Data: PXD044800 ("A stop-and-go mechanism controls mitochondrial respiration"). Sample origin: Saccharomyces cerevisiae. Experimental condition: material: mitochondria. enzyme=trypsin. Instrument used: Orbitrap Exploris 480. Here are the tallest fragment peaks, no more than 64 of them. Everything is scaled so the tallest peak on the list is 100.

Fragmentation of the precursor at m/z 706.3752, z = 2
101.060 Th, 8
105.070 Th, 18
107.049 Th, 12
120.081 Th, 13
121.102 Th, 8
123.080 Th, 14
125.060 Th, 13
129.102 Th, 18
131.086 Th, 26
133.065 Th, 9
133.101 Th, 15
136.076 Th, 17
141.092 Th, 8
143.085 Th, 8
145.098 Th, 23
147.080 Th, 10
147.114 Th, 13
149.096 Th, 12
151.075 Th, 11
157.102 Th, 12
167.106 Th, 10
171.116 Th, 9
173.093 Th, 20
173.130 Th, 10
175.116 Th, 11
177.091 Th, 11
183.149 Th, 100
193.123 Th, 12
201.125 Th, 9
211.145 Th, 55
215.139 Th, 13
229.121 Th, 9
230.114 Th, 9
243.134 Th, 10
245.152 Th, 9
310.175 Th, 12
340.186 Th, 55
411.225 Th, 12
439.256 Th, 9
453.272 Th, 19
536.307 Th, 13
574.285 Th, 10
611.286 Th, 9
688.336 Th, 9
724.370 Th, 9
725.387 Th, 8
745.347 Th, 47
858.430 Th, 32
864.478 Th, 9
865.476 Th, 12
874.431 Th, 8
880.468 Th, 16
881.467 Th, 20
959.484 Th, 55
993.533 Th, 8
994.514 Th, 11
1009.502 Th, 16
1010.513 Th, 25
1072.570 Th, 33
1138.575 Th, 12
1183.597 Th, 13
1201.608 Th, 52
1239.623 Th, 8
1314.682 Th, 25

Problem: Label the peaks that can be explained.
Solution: 147.114 y1, 310.175 y2, 411.225 y3, 574.285 y4, 688.336 y5, 745.347 y6, 858.430 y7, 959.484 y8, 1072.570 y9, 1201.608 y10, 1314.682 y11, 211.145 b2, 340.186 b3, 453.272 b4, 129.102 y1-H2O, 1183.597 y10-H2O, 536.307 b5-H2O, 183.149 a2, 215.139 internal LT, 243.134 internal LE, 136.076 immonium Y

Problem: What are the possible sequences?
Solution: PLELTIGNYTYK
Estimated probability: 0.99
Alternative assignments: none close

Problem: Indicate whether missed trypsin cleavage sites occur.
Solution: None present.

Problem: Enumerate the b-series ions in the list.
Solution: b2, b3 and b4.